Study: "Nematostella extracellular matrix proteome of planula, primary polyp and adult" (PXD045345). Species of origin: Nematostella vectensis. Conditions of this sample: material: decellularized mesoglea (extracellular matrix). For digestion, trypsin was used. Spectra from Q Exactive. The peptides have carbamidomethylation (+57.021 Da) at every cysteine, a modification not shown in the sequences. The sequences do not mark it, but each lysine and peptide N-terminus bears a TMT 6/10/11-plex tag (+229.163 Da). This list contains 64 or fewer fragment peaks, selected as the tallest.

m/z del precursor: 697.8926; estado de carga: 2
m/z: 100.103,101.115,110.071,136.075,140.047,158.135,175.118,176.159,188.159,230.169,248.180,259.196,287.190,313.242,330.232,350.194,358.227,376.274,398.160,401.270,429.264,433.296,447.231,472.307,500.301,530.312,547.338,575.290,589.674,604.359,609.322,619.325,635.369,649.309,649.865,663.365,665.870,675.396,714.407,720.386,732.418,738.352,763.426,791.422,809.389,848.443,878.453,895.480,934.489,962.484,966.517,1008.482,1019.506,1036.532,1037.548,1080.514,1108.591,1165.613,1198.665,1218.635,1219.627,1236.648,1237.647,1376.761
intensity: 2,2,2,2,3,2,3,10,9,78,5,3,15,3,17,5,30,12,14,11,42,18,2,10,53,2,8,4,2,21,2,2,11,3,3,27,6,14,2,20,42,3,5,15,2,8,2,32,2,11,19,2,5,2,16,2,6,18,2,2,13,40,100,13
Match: GAAAYGAGNGK
Certainty: 99%
Mods: only the fixed ones
Calculated mass: 1393.7720 Da
Error: -0.9 ppm
Protein: SRCR domain-containing protein (NEMVEDRAFT_v1g43311, A7SUV4)
Residues: 53-63
Neutral mass: 1393.771 Da
Labelled peaks: y1 at 376.274, y2 at 433.296, y3 at 547.338, y4 at 604.359, y5 at 675.396, y6 at 732.418, y7 at 895.480, y8 at 966.517, y9 at 1037.548, y10 at 1108.591, b1 at 287.190, b2 at 358.227, b3 at 429.264, b4 at 500.301, b5 at 663.365, b6 at 720.386, b7 at 791.422, b8 at 848.443, b9 at 962.484, b10 at 1019.506, y3-17 at 530.312, y7-17 at 878.453, a1 at 259.196, a2 at 330.232, a3 at 401.270, a4 at 472.307, a5 at 635.369, a7 at 763.426, a9 at 934.489, imm Y at 136.075, whole tag at 230.169